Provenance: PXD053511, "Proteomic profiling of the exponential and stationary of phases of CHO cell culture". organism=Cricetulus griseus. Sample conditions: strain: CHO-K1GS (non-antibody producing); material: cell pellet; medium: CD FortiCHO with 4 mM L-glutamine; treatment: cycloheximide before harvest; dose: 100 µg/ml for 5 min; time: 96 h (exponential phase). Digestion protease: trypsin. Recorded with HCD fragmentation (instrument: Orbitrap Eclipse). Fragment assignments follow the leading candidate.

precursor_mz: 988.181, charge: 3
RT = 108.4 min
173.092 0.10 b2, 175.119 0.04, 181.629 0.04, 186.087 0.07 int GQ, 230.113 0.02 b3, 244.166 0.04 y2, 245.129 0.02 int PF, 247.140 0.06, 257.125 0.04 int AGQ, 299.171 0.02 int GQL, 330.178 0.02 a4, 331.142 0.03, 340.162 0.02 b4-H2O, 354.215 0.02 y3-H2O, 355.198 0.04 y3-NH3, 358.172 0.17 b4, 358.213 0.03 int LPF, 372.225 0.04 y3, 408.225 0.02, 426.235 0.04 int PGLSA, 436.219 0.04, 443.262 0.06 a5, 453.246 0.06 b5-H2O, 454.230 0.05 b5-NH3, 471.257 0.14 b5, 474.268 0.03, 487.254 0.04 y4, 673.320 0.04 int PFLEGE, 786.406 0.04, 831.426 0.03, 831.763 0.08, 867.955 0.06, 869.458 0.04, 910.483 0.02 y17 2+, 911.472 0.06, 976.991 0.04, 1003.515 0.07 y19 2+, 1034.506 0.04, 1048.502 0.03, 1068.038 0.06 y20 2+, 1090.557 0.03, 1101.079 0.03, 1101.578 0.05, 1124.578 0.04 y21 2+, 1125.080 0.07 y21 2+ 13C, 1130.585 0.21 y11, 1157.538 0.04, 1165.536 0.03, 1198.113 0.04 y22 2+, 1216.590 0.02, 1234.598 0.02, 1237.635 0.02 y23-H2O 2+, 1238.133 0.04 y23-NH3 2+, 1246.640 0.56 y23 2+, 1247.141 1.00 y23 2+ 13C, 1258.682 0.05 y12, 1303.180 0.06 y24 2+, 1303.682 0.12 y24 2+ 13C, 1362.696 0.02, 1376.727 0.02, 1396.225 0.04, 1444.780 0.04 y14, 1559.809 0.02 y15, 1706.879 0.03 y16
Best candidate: TAGQLPFLEGEIFDSVKPGLSAFADQPK
Estimated confidence: very strong, 99%
Calculated monoisotopic mass: 2961.5124 Da
Intensity explained: 78%
Cleavages seen: 17 of 27
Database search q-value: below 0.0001
Precursor neutral mass: 2961.521 Da
Stretches of unproven order: T1-A2, G10-E11, S15-V16, P18-A24, P27-K28